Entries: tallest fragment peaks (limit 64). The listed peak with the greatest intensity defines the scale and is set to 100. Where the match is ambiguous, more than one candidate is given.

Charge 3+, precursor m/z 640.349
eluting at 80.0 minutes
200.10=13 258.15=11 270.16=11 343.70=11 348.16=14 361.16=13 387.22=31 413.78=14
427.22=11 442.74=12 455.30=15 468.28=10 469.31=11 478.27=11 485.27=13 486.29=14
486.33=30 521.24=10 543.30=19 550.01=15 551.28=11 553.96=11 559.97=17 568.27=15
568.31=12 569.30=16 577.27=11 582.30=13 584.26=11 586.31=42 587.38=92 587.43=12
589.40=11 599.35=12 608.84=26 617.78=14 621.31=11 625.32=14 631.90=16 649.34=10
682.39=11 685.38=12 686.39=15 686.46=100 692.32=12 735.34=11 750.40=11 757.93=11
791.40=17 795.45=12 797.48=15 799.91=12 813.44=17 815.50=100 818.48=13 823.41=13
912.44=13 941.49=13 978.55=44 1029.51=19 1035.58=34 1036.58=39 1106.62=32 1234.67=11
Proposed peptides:
#1 TTLAQAVQAGYEVTVLVR (99%)
Elemental formula: C85H143N23O27
Matched intensity: 57%
Bond coverage: 10 of 17
Specificity: one end was not made by the enzyme
Residues the ladder does not order: T1-A4, Q5-A6, V15-R18
Identified fragments:
200.10=13 [int AQ] 258.15=11 [?] 270.16=11 [?] 343.70=11 [?] 348.16=14 [?] 361.16=13 [?] 387.22=31 [b4] 413.78=14 [?]
427.22=11 [int QAVQ] 442.74=12 [?] 455.30=15 [?] 468.28=10 [?] 469.31=11 [y4-17] 478.27=11 [?] 485.27=13 [?] 486.29=14 [?]
486.33=30 [y4] 521.24=10 [?] 543.30=19 [?] 550.01=15 [?] 551.28=11 [?] 553.96=11 [?] 559.97=17 [?] 568.27=15 [?]
568.31=12 [b6-18] 569.30=16 [b6-17] 577.27=11 [?] 582.30=13 [?] 584.26=11 [?] 586.31=42 [b6] 587.38=92 [y5] 587.43=12 [?]
589.40=11 [?] 599.35=12 [?] 608.84=26 [y11-18^2+] 617.78=14 [?] 621.31=11 [?] 625.32=14 [?] 631.90=16 [?] 649.34=10 [?]
682.39=11 [?] 685.38=12 [b7] 686.39=15 [?] 686.46=100 [y6] 692.32=12 [?] 735.34=11 [?] 750.40=11 [?] 757.93=11 [y14-18^2+]
791.40=17 [?] 795.45=12 [?] 797.48=15 [y7-18] 799.91=12 [?] 813.44=17 [b8] 815.50=100 [y7] 818.48=13 [?] 823.41=13 [?]
912.44=13 [?] 941.49=13 [b10] 978.55=44 [y8] 1029.51=19 [?] 1035.58=34 [y9] 1036.58=39 [y9 isotope] 1106.62=32 [y10] 1234.67=11 [y11]

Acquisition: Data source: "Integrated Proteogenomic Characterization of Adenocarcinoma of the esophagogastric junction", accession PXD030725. The sample is from Homo sapiens. The sample: material: esophagogastric junction tissue. Cleaved with trypsin. Instrument = autoflex.